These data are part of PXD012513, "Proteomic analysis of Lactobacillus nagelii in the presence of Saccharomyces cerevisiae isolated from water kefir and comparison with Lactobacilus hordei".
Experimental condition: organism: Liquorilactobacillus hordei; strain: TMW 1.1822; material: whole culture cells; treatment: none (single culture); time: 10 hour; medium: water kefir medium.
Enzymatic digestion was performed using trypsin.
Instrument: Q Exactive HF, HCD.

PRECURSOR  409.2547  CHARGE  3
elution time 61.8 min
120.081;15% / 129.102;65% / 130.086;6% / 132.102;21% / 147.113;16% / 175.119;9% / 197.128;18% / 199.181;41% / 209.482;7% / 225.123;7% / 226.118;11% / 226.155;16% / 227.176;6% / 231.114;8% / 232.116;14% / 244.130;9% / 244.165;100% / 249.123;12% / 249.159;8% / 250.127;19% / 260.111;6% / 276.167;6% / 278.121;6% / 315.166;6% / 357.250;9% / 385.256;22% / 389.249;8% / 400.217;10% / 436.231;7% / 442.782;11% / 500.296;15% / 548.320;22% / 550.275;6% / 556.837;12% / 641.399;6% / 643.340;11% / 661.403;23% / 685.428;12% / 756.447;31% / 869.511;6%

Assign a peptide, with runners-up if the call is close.
LLDKASQIIPK
Assignment confidence: 99%

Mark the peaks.
y1-H2O = 129.102, y1-NH3 = 130.086, y1 = 147.113, a2 = 199.181, y2-H2O = 226.155, b2 = 227.176, internal DK = 244.130, y2 = 244.165, internal DKA = 315.166, y3 = 357.250, internal ASQI = 400.217, y8 2+ = 442.782, y9 2+ = 500.296, y10-NH3 2+ = 548.320, y10 2+ = 556.837, y6 = 685.428, b8 = 869.511

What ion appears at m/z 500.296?
Peak m/z 500.296 -> y9 2+: the last 9 residues (DKASQIIPK), charge 2+.